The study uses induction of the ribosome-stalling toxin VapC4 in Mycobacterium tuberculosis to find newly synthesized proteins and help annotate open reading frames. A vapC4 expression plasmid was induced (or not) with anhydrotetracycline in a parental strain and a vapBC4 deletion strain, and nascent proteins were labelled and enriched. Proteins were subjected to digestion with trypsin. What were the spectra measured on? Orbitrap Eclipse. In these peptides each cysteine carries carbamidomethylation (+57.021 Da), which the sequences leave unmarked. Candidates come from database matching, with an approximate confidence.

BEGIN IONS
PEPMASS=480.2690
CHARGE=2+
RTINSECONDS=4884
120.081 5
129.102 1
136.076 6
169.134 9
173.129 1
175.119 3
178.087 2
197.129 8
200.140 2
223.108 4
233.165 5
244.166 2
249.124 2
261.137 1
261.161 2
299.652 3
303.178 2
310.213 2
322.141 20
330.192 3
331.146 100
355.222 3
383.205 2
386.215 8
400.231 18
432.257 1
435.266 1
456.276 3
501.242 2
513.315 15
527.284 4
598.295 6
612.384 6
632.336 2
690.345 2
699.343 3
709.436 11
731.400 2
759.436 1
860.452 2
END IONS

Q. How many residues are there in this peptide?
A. It has 9 residues.

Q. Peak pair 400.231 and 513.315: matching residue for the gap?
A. Difference 113.084, in line with leucine or isoleucine (L/I) (residue mass 113.084).

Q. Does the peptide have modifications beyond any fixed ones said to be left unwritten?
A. No, nothing to report.

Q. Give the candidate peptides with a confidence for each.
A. YSPVLPAGR
Certainty: confident, 99%

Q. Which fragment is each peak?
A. 136.076 = imm. Y; 175.119 = y1; 223.108 = a2; 303.178 = y3; 310.213 = PVL internal; 355.222 = y7++; 383.205 = y4-NH3; 400.231 = y4; 513.315 = y5; 612.384 = y6; 709.436 = y7
Likely also present: LFTPDGPGR, 2+, precursor 480.25. Ions: 261.161 = b2; 386.215 = y4; 501.242 = y5; 598.295 = y6; 699.343 = y7